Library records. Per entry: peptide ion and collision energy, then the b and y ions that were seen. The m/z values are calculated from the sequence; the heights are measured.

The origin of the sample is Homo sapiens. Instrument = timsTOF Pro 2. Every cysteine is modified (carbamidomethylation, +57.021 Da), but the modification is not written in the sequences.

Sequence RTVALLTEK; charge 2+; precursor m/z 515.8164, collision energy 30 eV
377.203 77 y(3)
428.262 75 b(4)
490.287 61 y(4)
541.346 71 b(5)
654.430 73 b(6)
755.477 42 b(7)
874.524 100 y(8)

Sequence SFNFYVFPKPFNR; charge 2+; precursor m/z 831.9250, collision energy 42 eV
349.151 61 b(3)
496.219 34 b(4)
533.283 34 y(4)
659.282 68 b(5)
661.378 83 y(5)
758.351 43 b(6)
758.431 89 y(6)
905.419 69 b(7)
905.499 100 y(7)
1004.568 13 y(8)
1167.631 47 y(9)
1314.699 25 y(10)

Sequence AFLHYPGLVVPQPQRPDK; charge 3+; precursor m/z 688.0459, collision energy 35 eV
450.242 49 b(8)(2+)
469.256 47 b(4)
483.262 100 y(8)(2+)
632.319 33 b(5)
740.405 29 y(6)
786.393 46 b(7)
868.464 41 y(7)
899.477 41 b(8)
965.516 23 y(8)
1064.585 12 y(9)
1097.614 33 b(10)

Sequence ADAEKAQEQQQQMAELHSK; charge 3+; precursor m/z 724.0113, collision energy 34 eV
387.151 41 b(4)
472.237 61 y(8)(2+)
484.288 66 y(4)
515.246 28 b(5)
550.254 86 b(10)(2+)
586.283 59 b(6)
600.296 37 y(10)(2+)
613.330 90 y(5)
614.284 60 b(11)(2+)
678.313 57 b(12)(2+)
684.367 65 y(6)
714.342 87 b(7)
743.833 62 b(13)(2+)
815.408 100 y(7)
828.394 38 y(14)(2+)
843.384 42 b(8)
892.441 19 y(15)(2+)
943.467 75 y(8)
968.945 39 b(17)(2+)
971.443 54 b(9)
992.481 75 y(17)(2+)
1071.525 41 y(9)
1099.501 31 b(10)
1199.584 36 y(10)
1227.560 25 b(11)
1355.619 23 b(12)

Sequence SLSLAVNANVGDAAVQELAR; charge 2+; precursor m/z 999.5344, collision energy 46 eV
359.240 21 y(3)
401.239 57 b(4)
616.341 65 y(5)
715.410 62 y(6)
786.447 85 y(7)
857.484 76 y(8)
969.536 63 b(10)
1029.532 100 y(10)
1242.644 74 y(12)
1283.659 71 b(14)

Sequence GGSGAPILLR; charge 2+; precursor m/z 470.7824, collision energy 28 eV
259.104 19 b(4)
288.203 23 y(2)
330.141 24 b(5)
401.287 18 y(3)
514.371 12 y(4)
540.278 10 b(7)
611.424 100 y(5)
682.461 6 y(6)
739.482 17 y(7)
826.515 11 y(8)

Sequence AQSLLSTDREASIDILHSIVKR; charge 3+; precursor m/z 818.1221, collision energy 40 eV
287.135 32 b(3)
303.214 53 y(2)
370.232 100 y(6)(2+)
483.316 49 y(8)(2+)
513.303 51 b(5)
602.398 47 y(5)
630.315 39 b(12)(2+)
739.457 49 y(6)
744.370 37 b(14)(2+)
800.912 36 b(15)(2+)
816.410 28 b(8)
965.625 20 y(8)
970.532 31 y(17)(2+)
1027.074 27 y(18)(2+)
1075.576 24 b(20)(2+)
1080.652 42 y(9)

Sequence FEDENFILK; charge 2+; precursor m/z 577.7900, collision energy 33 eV
260.197 14 y(2)
277.118 21 b(2)
373.281 16 y(3)
392.145 12 b(3)
520.349 15 y(4)
521.188 5 b(4)
634.392 10 y(5)
635.231 14 b(5)
763.435 19 y(6)
782.299 3 b(6)
878.462 100 y(7)
895.383 7 b(7)
1007.504 39 y(8)
1008.467 3 b(8)

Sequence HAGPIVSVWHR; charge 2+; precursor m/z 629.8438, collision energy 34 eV
209.103 49 b(2)
266.125 55 b(3)
575.330 100 b(6)
597.326 37 y(4)
662.362 48 b(7)
684.358 40 y(5)
783.426 29 y(6)
993.563 42 y(8)
1050.584 48 y(9)
1121.621 40 y(10)

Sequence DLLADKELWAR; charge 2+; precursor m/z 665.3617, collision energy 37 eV
413.239 56 b(4)
432.235 45 y(3)
545.319 40 y(4)
656.361 54 b(6)
674.362 41 y(5)
785.404 30 b(7)
802.457 58 y(6)
898.488 16 b(8)
917.484 32 y(7)
988.521 100 y(8)

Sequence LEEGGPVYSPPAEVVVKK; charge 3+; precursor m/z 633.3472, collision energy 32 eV
243.134 27 b(2)
429.198 31 b(4)
483.803 100 y(9)(2+)
527.319 46 y(10)(2+)
572.413 18 y(5)
682.341 40 b(7)
763.932 63 y(15)(2+)
772.493 27 y(7)
828.454 85 y(16)(2+)
869.545 48 y(8)
932.436 40 b(9)
966.598 23 y(9)
1053.630 49 y(10)

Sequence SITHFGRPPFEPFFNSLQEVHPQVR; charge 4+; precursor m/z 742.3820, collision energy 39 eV
302.171 46 b(3)
368.217 78 y(6)(2+)
432.738 64 y(7)(2+)
496.767 100 y(8)(2+)
497.267 64 b(9)(2+)
499.299 96 y(4)
553.309 89 y(9)(2+)
586.298 43 b(5)
635.322 69 b(11)(2+)
636.358 52 y(5)
683.849 20 b(12)(2+)
727.381 59 y(12)(2+)
735.426 43 y(6)
757.383 44 b(13)(2+)
799.421 55 b(7)
830.917 95 b(14)(2+)
849.442 58 y(14)(2+)
864.469 18 y(7)
887.939 77 b(15)(2+)
931.455 11 b(16)(2+)
987.997 52 b(17)(2+)
992.527 44 y(8)
993.526 41 b(9)
1052.026 38 b(18)(2+)
1116.547 55 b(19)(2+)
1192.643 92 y(10)
1269.637 46 b(11)
1306.686 31 y(11)
1453.755 48 y(12)

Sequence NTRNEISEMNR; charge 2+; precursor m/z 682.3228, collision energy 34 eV
420.202 92 y(3)
615.284 40 b(5)
728.369 29 b(6)
749.361 100 y(6)
944.443 28 b(8)
992.447 26 y(8)
1148.548 45 y(9)
1189.527 47 b(10)

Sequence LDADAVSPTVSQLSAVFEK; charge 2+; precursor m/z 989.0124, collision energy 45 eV
229.118 100 b(2)
415.182 69 b(4)
423.224 39 y(3)
486.219 16 b(5)
585.288 94 b(6)
672.320 63 b(7)
793.445 19 y(7)
1008.536 76 y(9)
1305.705 43 y(12)
1392.737 26 y(13)
1491.805 50 y(14)